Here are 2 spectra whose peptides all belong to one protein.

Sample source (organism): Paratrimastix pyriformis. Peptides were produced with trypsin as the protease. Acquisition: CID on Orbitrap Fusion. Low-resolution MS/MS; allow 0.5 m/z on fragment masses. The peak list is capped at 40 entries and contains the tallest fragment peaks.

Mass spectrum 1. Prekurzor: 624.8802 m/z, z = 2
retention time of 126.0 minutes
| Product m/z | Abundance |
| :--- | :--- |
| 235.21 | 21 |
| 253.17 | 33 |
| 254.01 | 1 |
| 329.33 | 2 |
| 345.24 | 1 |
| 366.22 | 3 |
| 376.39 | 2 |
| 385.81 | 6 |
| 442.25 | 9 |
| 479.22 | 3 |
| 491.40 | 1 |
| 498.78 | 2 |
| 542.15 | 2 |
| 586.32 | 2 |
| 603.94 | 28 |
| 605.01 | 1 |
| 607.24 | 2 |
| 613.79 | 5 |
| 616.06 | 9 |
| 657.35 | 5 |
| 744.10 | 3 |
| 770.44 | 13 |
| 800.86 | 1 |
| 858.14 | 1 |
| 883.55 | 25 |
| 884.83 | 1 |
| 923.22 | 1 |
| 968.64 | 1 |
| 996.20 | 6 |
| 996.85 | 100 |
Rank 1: (+229.16)-DLQAILLPH
Estimated probability: 0.99
Next best: -
Ions assigned:
* 253.17 = y2 +PH
* 366.22 = y3 +L
* 479.22 = y4 +L
* 586.32 = b3 +(+229.16)-DLQ
* 657.35 = b4 +A
* 770.44 = b5 +I
* 883.55 = b6 +L
* 996.85 = b7 +L
* 235.21 = y2-H2O
* 616.06 = precursor-H2O++

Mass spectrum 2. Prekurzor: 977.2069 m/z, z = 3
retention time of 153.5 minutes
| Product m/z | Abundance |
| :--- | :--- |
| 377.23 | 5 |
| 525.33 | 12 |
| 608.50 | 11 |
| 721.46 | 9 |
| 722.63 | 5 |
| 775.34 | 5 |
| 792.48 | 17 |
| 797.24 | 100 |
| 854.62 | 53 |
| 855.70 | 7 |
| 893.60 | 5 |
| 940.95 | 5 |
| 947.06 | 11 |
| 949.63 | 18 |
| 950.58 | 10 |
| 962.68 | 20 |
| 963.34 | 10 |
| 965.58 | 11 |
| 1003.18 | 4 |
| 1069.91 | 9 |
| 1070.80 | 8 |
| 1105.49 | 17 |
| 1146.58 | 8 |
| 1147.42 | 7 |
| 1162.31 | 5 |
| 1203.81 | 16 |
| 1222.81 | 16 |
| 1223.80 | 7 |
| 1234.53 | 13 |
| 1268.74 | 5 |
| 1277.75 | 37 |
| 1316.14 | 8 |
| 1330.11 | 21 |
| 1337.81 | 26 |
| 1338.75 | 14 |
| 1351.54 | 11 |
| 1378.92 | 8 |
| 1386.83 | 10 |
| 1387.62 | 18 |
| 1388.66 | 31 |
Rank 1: (+229.16)-FSGSIATLTDDLC(+57.02)TLRPTIIPGVPR
Estimated probability: 0.99
Next best: -
Ions assigned:
* 525.33 = y5
* 949.63 = y9
* 797.24 = y14++
* 854.62 = y15++ +D
* 962.68 = y17++ +TD
* 1069.91 = y19++ +TL
* 377.23 = b1 +(+229.16)-F
* 721.46 = b5
* 792.48 = b6 +A
* 893.60 = b7 +T
* 1222.81 = b10 +LTD
* 1337.81 = b11 +D
* 1146.58 = b19++
* 1330.11 = b23++
* 608.50 = b4 or y16+++
* 1105.49 = y20++ or y10
* 722.63 = b5 isotope
* 950.58 = y9 isotope
* 1223.80 = b10 isotope
* 1338.75 = b11 isotope

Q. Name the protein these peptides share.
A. Long chain acyl-CoA synthetase 7 (PAPYR_3530, A0ABQ8UMS4).